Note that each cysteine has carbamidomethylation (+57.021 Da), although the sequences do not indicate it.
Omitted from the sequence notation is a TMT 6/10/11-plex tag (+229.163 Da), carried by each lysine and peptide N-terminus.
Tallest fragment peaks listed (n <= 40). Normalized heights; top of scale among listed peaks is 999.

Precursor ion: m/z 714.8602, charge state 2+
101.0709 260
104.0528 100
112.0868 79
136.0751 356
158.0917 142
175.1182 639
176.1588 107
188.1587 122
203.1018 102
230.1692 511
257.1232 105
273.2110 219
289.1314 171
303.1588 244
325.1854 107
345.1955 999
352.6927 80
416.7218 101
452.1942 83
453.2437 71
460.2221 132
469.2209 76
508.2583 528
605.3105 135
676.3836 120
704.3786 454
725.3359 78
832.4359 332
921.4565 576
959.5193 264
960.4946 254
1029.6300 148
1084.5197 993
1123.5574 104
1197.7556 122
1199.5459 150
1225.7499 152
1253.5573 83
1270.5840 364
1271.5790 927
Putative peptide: DYPVQQYMR
Est. probability: 99%
Molecular formula: C61[13C]4H98N15[15N]O18S; Explained intensity: 69%; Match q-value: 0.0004; Organism: Nematostella vectensis; Neutral mass: 1427.706 Da; Order not shown by the fragments: none
Labelled peaks:
101.0709 260 immonium Q
104.0528 100 immonium M
112.0868 79 immonium R-NH3
136.0751 356 immonium Y
158.0917 142 y1-NH3
175.1182 639 y1
176.1588 107 none
188.1587 122 none
203.1018 102 none
230.1692 511 cleaved tag
257.1232 105 internal QQ
273.2110 219 none
289.1314 171 y2-NH3
303.1588 244 none
325.1854 107 internal PVQ
345.1955 999 b1
352.6927 80 none
416.7218 101 none
452.1942 83 y3-NH3
453.2437 71 internal PVQQ
460.2221 132 none
469.2209 76 y3
508.2583 528 b2
605.3105 135 b3
676.3836 120 a4
704.3786 454 b4
725.3359 78 y5
832.4359 332 b5
921.4565 576 y7
959.5193 264 none
960.4946 254 b6
1029.6300 148 none
1084.5197 993 y8
1123.5574 104 b7
1197.7556 122 none
1199.5459 150 none
1225.7499 152 none
1253.5573 83 none
1270.5840 364 none
1271.5790 927 none

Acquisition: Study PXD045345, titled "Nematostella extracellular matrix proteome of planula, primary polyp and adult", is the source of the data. The material is from Nematostella vectensis. Protein digestion was performed with trypsin. Instrument: Q Exactive.